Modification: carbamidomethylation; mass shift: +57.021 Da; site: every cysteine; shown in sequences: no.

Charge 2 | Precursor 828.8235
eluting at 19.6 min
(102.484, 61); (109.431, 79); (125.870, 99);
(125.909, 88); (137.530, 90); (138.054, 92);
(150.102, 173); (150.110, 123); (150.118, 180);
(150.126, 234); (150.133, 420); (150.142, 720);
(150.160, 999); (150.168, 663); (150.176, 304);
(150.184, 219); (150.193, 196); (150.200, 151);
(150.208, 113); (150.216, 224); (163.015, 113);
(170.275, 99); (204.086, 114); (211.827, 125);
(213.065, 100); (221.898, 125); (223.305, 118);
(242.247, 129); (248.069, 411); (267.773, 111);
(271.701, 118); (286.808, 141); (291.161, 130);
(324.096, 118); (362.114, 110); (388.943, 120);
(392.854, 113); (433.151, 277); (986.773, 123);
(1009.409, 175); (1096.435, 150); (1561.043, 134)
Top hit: SCNAQSDQGAMNDMK
Assignment confidence: 0.90
Modifications: only the fixed ones
Formula: C61H101N21O27S3
Calculated mass: 1655.6338 Da
Precursor error: -0.8 ppm
Explained intensity: 13%
Organism: Equus caballus
Precursor neutral mass: 1655.632 Da
Residues the ladder does not order: S1-C2, D7-K15
Assignments: 248.069 [b2], 362.114 [b3], 433.151 [b4], 1009.409 [y9], 1096.435 [y10]

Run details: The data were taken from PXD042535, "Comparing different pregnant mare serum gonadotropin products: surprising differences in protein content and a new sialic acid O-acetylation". This sample is of Equus caballus origin. 50 µg of each product digested by modified FASP (3K MWCO filter, DTT reduction, iodoacetamide alkylation) with trypsin or GluC for 16 h, C18 ZipTip desalting; LC-MS/MS on Q Exactive. Proteolytic enzyme: trypsin. Measurements were performed with Q Exactive as the instrument.